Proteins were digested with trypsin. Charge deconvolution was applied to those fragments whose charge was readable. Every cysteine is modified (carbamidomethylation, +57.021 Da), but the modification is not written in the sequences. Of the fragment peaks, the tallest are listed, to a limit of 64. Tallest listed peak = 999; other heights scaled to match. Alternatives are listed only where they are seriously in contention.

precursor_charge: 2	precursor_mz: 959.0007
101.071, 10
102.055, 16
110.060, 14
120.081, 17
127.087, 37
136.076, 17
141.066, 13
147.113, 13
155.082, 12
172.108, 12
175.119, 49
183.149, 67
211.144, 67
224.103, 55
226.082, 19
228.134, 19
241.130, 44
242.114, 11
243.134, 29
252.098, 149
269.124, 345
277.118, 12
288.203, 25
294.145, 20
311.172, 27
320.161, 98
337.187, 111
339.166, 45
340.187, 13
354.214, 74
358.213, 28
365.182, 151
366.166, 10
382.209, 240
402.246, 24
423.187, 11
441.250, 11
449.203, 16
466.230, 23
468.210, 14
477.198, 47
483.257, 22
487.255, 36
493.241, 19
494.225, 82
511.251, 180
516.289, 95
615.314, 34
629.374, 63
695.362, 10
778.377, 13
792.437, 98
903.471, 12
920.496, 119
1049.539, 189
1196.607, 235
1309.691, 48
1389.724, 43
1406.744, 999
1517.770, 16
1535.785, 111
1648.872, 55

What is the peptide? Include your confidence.
(+26.02)-QNLEPLFEQYINNLR (probable, 85%)

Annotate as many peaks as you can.
Q immonium = 101.071; E immonium = 102.055; F immonium = 120.081; a1 = 127.087; Y immonium = 136.076; b1 = 155.082; y1 = 175.119; internal PL-CO = 183.149; internal PL = 211.144; internal NL = 228.134; a2 = 241.130; internal LE = 243.134; b2-NH3 = 252.098; b2 = 269.124; internal FE = 277.118; y2 = 288.203; internal LEP = 340.187; a3 = 354.214; internal PLF = 358.213; b3-NH3 = 365.182; b3 = 382.209; y3 = 402.246; a4 = 483.257; internal EPLF = 487.255; b4-H2O = 493.241; b4-NH3 = 494.225; b4 = 511.251; y4 = 516.289; internal PLFEQ = 615.314; y5 = 629.374; y11-NH3^2 = 695.362; internal PLFEQY = 778.377; y6 = 792.437; y7-NH3 = 903.471; y7 = 920.496; y8 = 1049.539; y9 = 1196.607; y10 = 1309.691; y11-NH3 = 1389.724; y11 = 1406.744; y12-H2O = 1517.770; y12 = 1535.785; y13 = 1648.872

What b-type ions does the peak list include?
b1, b2, b3 and b4.